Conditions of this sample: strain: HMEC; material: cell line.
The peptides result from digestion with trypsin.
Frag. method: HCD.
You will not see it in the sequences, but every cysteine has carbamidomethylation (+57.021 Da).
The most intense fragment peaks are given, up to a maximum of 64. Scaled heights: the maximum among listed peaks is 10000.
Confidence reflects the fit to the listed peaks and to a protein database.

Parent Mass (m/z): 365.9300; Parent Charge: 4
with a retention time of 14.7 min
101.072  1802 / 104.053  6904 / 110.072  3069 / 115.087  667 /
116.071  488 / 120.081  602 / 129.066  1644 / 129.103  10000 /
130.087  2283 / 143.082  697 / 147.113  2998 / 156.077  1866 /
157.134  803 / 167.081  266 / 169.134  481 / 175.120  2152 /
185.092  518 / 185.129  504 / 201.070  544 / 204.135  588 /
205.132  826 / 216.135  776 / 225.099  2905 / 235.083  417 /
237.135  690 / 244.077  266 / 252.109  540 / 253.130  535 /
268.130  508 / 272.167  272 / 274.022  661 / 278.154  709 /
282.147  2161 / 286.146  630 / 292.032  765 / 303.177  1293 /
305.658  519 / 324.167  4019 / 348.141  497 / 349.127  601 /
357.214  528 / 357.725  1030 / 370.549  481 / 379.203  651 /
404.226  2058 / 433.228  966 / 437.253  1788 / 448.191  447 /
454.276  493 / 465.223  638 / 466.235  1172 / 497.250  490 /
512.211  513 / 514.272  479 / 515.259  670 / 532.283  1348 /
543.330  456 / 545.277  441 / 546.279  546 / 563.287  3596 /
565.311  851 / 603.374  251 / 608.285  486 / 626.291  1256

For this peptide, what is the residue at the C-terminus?
K, lysine.

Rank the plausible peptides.
MNNHVSSKPSTMK, 0.99

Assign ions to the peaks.
* 104.053 = M immonium
* 110.072 = H immonium
* 129.103 = y1-18
* 130.087 = y1-17
* 147.113 = y1
* 278.154 = y2
* 282.147 = y5^2+
* 324.167 = int HVS
* 379.203 = y3
* 433.228 = y8^2+
* 465.223 = int NNHV
* 466.235 = y4
* 545.277 = y5-18
* 563.287 = y5

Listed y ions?
y1, y2, y3, y4, y5 and y8.